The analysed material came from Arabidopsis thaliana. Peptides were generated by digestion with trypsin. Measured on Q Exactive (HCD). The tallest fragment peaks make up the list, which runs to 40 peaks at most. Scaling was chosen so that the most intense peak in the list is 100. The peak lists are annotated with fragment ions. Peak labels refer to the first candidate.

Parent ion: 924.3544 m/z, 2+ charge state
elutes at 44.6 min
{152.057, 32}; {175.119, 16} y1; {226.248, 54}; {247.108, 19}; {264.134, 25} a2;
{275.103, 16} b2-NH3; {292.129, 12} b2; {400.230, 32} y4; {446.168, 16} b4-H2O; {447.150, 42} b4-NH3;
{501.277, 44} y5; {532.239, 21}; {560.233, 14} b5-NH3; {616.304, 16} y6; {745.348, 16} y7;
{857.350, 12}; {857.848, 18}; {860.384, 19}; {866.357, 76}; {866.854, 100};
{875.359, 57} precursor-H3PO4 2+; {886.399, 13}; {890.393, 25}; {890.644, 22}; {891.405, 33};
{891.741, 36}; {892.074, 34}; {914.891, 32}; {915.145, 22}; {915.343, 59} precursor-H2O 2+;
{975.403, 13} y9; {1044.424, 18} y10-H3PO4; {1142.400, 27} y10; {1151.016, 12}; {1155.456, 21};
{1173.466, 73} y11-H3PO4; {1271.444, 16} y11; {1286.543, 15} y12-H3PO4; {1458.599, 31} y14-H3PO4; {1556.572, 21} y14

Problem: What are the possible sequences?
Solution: QYGDIES(ph)DDEDTGPAR - 99%